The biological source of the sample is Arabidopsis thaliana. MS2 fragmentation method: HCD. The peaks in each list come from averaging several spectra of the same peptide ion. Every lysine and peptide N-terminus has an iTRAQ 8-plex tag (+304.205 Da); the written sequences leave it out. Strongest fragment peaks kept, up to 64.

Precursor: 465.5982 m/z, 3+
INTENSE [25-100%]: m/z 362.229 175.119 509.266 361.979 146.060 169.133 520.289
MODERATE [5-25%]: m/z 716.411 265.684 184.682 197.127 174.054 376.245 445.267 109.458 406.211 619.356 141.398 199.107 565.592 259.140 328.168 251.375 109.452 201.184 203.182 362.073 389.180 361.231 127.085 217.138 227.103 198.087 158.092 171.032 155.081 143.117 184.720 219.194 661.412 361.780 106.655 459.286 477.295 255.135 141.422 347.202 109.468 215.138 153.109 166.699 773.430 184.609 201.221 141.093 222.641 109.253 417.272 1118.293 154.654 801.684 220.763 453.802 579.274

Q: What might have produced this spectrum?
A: GM[Oxidation]IGPVMITR
Est. probability: 0.99
Alternative assignments: -

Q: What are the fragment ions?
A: {"y1": 175.119, "y4": 520.289, "y5": 619.356, "y6": 716.411, "y7": 773.430, "b1": 362.229, "b2": 509.266, "y1-NH3": 158.092, "y2-NH3": 259.140, "b2-CH4SO": 445.267, "int(PVM)": 328.168}

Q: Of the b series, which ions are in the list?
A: b1 and b2.

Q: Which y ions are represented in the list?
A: y1, y4, y5, y6 and y7.